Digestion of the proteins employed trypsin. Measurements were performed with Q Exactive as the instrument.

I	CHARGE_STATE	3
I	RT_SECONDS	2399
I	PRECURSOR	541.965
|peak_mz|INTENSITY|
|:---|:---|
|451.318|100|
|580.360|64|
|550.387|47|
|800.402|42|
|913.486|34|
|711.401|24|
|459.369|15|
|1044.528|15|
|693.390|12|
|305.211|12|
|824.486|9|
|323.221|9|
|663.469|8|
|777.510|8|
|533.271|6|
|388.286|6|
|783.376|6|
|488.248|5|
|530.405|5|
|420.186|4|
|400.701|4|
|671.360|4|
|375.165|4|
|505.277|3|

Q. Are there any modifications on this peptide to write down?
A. The answer is yes: a TMTpro tag on K10.

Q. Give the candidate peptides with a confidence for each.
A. THYRLELMEK(tmtpro) - high, 99%

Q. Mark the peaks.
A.
451.32 y(1)
580.36 y(2)
711.40 y(3)
824.49 y(4)
693.39 y(8)²⁺
671.36 b(5)
800.40 b(6)
400.70 b(6)²⁺
913.49 b(7)
1044.53 b(8)
783.38 b(6)-NH3
305.21 cleaved tag

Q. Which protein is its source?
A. FACT complex subunit SSRP1 (SSRP1, Q08945), residues 91 to 100.

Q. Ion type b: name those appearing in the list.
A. b5, b6, b7 and b8.

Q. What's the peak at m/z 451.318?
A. The signal at m/z 451.318 is annotated y(1): the last residue (K), charge 1+.